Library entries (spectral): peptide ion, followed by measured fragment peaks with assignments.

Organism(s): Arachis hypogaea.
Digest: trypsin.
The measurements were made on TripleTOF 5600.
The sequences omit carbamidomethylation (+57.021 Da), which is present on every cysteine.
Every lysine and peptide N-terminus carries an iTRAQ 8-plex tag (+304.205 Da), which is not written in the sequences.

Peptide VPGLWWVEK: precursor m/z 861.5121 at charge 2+
(404.280, 100) <b1>
(1722.039, 79)
(1318.756, 41) <y8>
(451.315, 34) <y1>
(1721.980, 31)
(761.484, 25)
(305.210, 24)
(219.194, 23)
(1318.784, 22)
(143.102, 19)
(1318.712, 18)
(1417.799, 16)
(580.363, 16) <y2>
(1319.734, 15)
(1721.865, 14)
(201.186, 13)
(1120.590, 13)
(376.288, 13) <a1>
(159.097, 12)
(1318.817, 11)
(565.351, 11)
(679.438, 11) <y3>
(1220.638, 10)
(221.195, 10)
(147.109, 10)
(548.365, 9)
(1091.591, 9)
(141.092, 9)
(145.101, 8)
(620.339, 8)
(865.509, 8) <y4>
(163.110, 8)
(381.250, 8)
(259.093, 8)
(620.368, 8)
(640.331, 8)
(679.418, 8)
(323.218, 8)
(418.291, 8)
(1319.803, 7)
(203.187, 7)
(857.524, 7) <b5>
(1142.661, 7) <b7>
(868.428, 7)
(700.443, 7)
(1033.566, 6) <y5-H2O>
(812.403, 6)
(229.117, 6)
(253.075, 6)
(403.284, 6)
(1692.925, 6)
(671.440, 6) <b4>
(255.085, 6)
(865.549, 6)
(1014.553, 6)
(1093.597, 6)
(454.253, 6)
(491.264, 6)
(136.075, 6)
(761.522, 6)
(1417.860, 6)
(468.263, 5)
(935.498, 5)
(733.432, 5)
Confidence: 99%